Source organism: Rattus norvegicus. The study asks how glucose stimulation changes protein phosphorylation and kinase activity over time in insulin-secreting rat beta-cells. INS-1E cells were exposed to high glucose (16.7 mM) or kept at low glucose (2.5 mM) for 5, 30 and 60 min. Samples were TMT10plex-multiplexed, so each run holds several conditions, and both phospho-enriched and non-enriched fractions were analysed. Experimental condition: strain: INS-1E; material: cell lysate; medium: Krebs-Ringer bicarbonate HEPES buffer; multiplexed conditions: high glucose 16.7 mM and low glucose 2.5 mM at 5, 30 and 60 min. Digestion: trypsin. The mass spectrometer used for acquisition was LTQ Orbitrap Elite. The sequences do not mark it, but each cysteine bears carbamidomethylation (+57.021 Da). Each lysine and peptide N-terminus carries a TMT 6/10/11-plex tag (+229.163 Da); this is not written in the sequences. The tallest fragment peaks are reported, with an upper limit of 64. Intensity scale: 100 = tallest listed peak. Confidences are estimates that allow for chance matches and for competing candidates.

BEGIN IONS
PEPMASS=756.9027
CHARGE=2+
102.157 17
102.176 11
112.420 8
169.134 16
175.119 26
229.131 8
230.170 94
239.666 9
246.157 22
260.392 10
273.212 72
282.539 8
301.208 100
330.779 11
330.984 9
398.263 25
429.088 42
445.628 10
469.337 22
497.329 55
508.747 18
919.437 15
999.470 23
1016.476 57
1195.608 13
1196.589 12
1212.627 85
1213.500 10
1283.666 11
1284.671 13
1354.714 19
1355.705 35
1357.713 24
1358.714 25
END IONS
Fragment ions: [(175.119, "y1"), (229.131, "y2-NH3"), (230.170, "cleaved tag"), (246.157, "y2"), (273.212, "a1"), (301.208, "b1"), (398.263, "b2"), (469.337, "a3"), (497.329, "b3"), (508.747, "y10++"), (919.437, "y9"), (1016.476, "y10")]
Rank 1: APVPGAQNSSEAR (firm, 99%)
Modifications: only the fixed ones
Calculated monoisotopic mass: 1511.7895 Da
Explained intensity: 55%
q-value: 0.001
Protein: Stomatin-like protein 2, mitochondrial (Stoml2, Q4FZT0)
Species: Rattus norvegicus
Observed mass: 1511.791 Da
Order not shown by the fragments: G5-E11